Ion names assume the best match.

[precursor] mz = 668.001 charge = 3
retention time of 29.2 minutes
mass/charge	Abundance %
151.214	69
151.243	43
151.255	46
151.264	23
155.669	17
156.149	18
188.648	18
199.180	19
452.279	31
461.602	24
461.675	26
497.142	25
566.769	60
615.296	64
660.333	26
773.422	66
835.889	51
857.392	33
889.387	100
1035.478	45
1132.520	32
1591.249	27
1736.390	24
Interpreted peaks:
* 773.422 = b8
* 615.296 = y10(2+)
* 566.769 = y9(2+)
* 1035.478 = y8
* 660.333 = b7
Candidate peptides:
#1 SQSSKAAIPPPVYEEQDR, probability 60%
#2 another sequence or form, probability 40%

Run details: The sample was sourced from Homo sapiens. Sample details: strain: HAP1; material: cells; genotype: ADO knockout, transfected with JUNB-FLAG plasmid; health: chronic myelogenous leukemia derived cell line; treatment: non-targeting control siRNA; dose: 25 nM siRNA; medium: IMDM; extract: JUNB-FLAG immunoprecipitation (Flag-Trap), Arg-C digest. MS2 spectra: HCD, acquired on Orbitrap Eclipse.